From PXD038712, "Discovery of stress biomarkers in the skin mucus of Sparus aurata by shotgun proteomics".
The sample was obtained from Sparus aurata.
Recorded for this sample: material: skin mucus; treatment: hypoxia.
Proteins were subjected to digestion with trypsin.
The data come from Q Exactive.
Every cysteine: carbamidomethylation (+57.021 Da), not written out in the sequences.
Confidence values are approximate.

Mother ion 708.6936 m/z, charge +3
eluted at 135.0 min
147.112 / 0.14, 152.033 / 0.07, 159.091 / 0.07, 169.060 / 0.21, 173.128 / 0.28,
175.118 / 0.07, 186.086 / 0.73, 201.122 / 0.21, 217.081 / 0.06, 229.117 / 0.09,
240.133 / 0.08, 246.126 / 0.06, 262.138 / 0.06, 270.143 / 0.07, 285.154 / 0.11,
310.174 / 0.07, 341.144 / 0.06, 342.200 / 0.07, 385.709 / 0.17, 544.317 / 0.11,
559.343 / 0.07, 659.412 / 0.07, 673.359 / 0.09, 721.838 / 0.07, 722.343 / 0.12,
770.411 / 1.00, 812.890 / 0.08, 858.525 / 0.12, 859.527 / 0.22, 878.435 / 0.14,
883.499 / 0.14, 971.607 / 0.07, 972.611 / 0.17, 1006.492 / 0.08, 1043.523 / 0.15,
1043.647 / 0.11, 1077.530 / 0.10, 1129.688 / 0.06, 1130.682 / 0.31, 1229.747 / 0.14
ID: SLSELTYSSLCLPENIAAR
Chance of being right: 90%
Elemental formula: C91H150N24O32S; Monoisotopic mass: 2123.0569 Da; Precursor error: +1.0 ppm; Explained intensity: 38%; Observed mass: 2123.059 Da
Identified fragments:
173.128	a2
175.118	y1
201.122	b2
270.143	b3-H2O
341.144	int(PEN)
385.709	y7++
544.317	y5
673.359	y6
770.411	y7
883.499	y8
1043.523	y9